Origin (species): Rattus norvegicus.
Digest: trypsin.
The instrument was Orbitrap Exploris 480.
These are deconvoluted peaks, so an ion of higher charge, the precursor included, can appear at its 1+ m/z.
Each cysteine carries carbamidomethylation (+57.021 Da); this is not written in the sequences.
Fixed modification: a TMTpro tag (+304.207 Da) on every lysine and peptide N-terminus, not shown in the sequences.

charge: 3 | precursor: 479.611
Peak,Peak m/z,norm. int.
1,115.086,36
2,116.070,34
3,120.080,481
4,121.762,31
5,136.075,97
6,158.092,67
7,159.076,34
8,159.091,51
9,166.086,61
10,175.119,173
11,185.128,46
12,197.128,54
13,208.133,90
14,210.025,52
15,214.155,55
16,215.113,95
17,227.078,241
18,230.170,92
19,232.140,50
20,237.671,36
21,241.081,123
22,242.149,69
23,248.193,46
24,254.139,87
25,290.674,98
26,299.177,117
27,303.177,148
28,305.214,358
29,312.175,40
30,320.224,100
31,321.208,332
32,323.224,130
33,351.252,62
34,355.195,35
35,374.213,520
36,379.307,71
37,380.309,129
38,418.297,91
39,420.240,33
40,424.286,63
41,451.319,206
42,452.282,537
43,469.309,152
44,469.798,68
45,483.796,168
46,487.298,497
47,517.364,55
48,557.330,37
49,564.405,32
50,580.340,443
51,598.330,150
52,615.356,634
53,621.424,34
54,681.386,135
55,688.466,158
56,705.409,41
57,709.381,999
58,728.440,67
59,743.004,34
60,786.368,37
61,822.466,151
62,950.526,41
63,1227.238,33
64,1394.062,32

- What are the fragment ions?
  Imm-F 120.080
y1-NH3 158.092
y1 175.119
int(LA) 185.128
int(LQ-CO) 214.155
y2-NH3 215.113
y2 232.140
int(LQ) 242.149
y3 303.177
whole tag 305.214
y4 374.213
y8-H2O^2+ 420.240
a1 424.286
b1 452.282
y5 487.298
b2 580.340
y6-NH3 598.330
y6 615.356
a3 681.386
b3 709.381
y7 728.440
b4 822.466
b5 950.526

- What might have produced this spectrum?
  FQELQLAAGR
P(correct): 99%

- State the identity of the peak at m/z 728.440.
  The peak at m/z 728.440 is y7: the last 7 residues (LQLAAGR), charge 1+.

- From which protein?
  Keratin, type II cytoskeletal 73 (Krt73, Q6IG03), residues 328 to 337; the same sequence is also encoded elsewhere (other genes: 3).

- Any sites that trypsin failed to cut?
  Zero.